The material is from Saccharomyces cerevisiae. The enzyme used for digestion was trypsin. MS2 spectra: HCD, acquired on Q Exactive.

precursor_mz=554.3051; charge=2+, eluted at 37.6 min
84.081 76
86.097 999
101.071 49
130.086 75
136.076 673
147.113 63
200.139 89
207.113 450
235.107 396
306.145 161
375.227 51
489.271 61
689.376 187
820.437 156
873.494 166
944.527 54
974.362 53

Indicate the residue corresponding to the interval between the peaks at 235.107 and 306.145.
The two peaks differ by 71.038; this matches alanine (A), residue mass 71.037.

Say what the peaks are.
86.097 = immonium L/I, 136.076 = immonium Y, 207.113 = a2, 235.107 = b2, 689.376 = y6, 873.494 = y8, 306.145 = b3, 84.081 = immonium K-NH3, 130.086 = y1-NH3, 147.113 = y1, 489.271 = y4, 944.527 = y9, 375.227 = y3

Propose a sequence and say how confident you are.
YAALTVNLDK, 99%